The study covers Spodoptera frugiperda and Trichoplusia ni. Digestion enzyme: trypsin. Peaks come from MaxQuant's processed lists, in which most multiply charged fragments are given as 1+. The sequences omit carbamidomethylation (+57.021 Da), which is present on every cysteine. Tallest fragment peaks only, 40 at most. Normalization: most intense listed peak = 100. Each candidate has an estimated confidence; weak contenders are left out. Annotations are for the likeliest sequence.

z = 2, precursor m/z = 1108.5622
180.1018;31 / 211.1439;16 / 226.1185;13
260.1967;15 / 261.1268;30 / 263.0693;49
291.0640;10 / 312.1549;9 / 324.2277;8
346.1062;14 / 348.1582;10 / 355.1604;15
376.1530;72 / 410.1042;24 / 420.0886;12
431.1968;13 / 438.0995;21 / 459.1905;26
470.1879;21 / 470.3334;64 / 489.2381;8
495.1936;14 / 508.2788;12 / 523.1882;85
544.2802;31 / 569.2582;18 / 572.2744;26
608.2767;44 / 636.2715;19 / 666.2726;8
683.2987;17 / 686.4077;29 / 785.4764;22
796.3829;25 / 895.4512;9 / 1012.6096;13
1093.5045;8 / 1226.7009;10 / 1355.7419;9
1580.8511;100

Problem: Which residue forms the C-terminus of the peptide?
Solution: K = lysine.

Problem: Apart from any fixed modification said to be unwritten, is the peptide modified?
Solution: Yes. Present: oxidation on M2 and oxidation on M4.

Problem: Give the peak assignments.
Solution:
ion	m/z
y2	260.1967
y4	470.3334
y6	686.4077
y7	785.4764
y9	1012.6096
y11	1226.7009
y12	1355.7419
y14	1580.8511
b2	261.1268
b3	376.1530
b4	523.1882
b5	636.2715
b3-CH4SO	312.1549
b4-CH4SO	459.1905
b5-CH4SO	572.2744
a3	348.1582
a4	495.1936
a5	608.2767
IP internal	211.1439
PQ internal	226.1185
M[Oxidation]D internal	263.0693
PLI internal	324.2277
PQE internal	355.1604
M[Oxidation]DM[Oxidation] internal	410.1042
PQED internal	470.1879
PQEDV internal	569.2582
PQEDVN internal	683.2987

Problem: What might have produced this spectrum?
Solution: LM[Oxidation]DM[Oxidation]IPQEDVNIVSEPLIK [0.99]

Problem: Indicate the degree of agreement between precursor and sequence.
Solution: The mass error is -0.8 ppm, as the calculated m/z is 1108.5631.